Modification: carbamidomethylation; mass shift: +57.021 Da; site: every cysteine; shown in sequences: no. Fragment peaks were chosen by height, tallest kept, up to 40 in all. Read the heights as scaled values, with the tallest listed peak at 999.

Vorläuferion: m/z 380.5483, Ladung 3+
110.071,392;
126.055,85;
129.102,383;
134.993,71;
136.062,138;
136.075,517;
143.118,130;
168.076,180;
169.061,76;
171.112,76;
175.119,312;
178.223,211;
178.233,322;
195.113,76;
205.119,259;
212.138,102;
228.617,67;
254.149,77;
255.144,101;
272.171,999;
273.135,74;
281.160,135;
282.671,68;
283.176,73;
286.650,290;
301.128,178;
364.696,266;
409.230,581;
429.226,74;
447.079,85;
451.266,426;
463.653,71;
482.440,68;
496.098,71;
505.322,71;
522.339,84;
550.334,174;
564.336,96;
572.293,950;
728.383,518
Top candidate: QGLLGVYHPR
Est. probability: 0.99
Lower-ranked matches: nothing close
Mods: none
Precursor error: -1.5 ppm
Share of listed intensity explained: 74%
Bond coverage: 5 of 9
Observed mass: 1138.623 Da
Ions assigned: 110.07: imm(H); 136.08: imm(Y); 143.12: int. GL-CO; 168.08: b2-H2O; 169.06: b2-NH3; 171.11: int. GL; 175.12: y1; 205.12: y3++; 255.14: y2-NH3; 272.17: y2; 273.14: int. YH-CO; 281.16: b3-H2O; 286.65: y4++; 301.13: int. YH; 364.70: y6++; 409.23: y3; 451.27: b5-H2O; 550.33: b6-H2O; 572.29: y4; 728.38: y6

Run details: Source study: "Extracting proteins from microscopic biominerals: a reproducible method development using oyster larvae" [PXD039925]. The origin of the sample is Magallana hongkongensis. The sample: material: larval shell; time: larva. The protein sample was treated with trypsin for digestion. Setup: Orbitrap Fusion Lumos, HCD.